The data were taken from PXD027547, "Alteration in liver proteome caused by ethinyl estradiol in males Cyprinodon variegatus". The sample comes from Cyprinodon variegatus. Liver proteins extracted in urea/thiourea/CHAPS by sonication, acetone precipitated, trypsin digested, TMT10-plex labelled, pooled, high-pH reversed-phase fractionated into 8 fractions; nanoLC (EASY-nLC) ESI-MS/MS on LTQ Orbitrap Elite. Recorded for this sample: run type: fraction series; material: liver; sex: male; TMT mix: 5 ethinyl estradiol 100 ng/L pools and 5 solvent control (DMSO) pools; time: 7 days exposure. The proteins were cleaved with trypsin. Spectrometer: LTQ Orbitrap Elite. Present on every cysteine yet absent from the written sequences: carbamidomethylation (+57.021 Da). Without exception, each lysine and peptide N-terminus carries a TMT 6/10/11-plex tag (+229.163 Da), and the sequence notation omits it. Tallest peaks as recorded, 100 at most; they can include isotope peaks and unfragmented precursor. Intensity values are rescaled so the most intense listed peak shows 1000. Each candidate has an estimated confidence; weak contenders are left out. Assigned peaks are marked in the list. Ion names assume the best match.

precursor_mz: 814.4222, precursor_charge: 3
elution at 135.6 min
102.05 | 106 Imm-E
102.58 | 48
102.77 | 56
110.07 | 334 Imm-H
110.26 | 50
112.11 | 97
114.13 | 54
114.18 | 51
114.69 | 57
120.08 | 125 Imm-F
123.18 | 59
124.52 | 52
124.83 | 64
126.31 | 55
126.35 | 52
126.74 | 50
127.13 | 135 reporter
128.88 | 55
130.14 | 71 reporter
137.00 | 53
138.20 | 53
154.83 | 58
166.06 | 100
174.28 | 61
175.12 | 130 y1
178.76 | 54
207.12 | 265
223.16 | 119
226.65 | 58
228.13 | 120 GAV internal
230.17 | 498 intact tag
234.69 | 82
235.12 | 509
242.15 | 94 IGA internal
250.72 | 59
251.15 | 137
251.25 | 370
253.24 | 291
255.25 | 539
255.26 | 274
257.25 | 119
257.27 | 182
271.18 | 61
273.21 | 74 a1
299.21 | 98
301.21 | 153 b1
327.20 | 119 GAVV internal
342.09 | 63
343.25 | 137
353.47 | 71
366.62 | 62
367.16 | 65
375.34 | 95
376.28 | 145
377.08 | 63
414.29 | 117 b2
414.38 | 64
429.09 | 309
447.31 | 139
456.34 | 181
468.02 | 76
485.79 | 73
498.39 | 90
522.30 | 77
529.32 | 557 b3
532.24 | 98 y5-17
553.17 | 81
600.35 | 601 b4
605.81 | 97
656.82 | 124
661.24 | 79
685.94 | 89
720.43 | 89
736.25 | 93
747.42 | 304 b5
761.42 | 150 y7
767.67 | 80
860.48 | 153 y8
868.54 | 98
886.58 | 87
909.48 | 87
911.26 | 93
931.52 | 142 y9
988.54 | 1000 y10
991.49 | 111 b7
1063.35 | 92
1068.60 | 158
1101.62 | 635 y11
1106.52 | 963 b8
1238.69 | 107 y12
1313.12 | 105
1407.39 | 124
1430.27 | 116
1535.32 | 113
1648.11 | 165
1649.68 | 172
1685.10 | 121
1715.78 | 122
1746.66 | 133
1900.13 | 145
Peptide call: ALDAFEDDPHIGAVVITGSER
Assignment confidence: 99%
Other candidates: none found
Chemical formula: C104[13C]4H170N27[15N]O36 | Monoisotopic mass: 2440.2437 Da | Precursor error: +0.4 ppm | Bond coverage: 14 of 20 | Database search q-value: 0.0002 | Neutral mass: 2440.245 Da | Order not fixed by the main ion series: E6-D7, V15-E20